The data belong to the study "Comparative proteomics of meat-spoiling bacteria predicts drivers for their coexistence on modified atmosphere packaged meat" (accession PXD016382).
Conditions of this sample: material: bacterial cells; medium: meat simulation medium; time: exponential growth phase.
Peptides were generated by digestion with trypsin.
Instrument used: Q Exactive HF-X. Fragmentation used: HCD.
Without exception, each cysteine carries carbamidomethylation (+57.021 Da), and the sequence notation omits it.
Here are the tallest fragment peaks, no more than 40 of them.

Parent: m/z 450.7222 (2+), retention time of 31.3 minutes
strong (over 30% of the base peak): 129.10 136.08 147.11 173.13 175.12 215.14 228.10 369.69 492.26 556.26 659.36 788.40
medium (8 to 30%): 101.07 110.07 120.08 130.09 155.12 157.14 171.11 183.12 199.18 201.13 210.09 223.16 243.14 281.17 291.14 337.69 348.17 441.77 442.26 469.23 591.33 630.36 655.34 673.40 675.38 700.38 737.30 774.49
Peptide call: GSTVSFM(ox)R (0.99)
PTMs: oxidation on M7
Elemental formula: C37H61N11O13S
Theoretical neutral mass: 899.4171 Da
Precursor error: +14.1 ppm
Cleavages seen: 4 of 7
Neutral mass: 899.430 Da
Residues whose order the peaks leave open: G1-T3, F6-M7
Marked peaks:
immonium F 120.08
y1 175.12
b3-H2O 228.10
y6-H2O^2 369.69
y3 469.23
y4 556.26
y5 655.34